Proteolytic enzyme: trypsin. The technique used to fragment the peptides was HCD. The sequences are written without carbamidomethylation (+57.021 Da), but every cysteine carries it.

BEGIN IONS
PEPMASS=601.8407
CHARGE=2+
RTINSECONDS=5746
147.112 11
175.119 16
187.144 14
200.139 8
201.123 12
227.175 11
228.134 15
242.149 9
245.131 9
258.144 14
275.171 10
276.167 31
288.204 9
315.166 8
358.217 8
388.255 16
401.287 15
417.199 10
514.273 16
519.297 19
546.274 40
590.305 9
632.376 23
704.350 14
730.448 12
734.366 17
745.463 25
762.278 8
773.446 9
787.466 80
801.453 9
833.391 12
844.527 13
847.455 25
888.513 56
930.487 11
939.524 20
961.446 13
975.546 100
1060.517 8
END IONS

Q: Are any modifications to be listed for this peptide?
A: The answer is no.

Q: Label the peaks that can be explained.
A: 175.12 (y1 +R), 288.20 (y2 +L), 401.29 (y3 +L), 730.45 (y6 +ESI), 787.47 (y7 +G), 888.51 (y8 +T), 975.55 (y9 +S), 228.13 (b3 +GGI), 315.17 (b4 +S), 200.14 (a3), 201.12 (int IS), 227.18 (int IL), 258.14 (int GIS)

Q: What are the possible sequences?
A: GGISTGESILLR
How sure: confident, 99%

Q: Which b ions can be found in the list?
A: b3 and b4.

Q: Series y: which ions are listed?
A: y1, y2, y3, y6, y7, y8 and y9.